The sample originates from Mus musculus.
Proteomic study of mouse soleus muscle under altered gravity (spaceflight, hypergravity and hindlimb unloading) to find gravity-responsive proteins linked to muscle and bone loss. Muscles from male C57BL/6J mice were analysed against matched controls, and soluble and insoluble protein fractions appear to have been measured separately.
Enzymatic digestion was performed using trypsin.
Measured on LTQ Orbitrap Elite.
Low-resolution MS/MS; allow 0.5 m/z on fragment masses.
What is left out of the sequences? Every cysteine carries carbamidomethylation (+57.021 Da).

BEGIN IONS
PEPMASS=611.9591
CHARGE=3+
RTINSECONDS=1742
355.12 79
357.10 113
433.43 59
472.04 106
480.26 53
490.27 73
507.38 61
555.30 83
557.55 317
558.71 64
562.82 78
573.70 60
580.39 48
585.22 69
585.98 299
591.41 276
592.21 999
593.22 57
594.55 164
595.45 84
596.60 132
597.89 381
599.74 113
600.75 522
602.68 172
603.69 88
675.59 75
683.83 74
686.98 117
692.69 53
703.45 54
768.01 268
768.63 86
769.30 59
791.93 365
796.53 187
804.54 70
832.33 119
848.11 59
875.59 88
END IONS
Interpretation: [Carbamyl]-QKYEETHAELEASQK
Estimated probability: 0.85
Next best: QK[Carbamyl]YEETHAELEASQK [0.05]
Localization is not certain.
PTMs: carbamylation on the N-terminus | Molecular formula: C77H120N22O30 | Theoretical neutral mass: 1832.8541 Da | Error: +0.8 ppm | Observed mass: 1832.855 Da
Annotation for the first candidate:
y4+	433.43
b7++	480.26
y14+++	555.30
y10++	557.55
b9++	580.39
b4+	592.21
b4+ isotope	593.22
y6+	675.59
b5-H2O+	703.45
y13++	768.01
y14++	832.33
y8+	875.59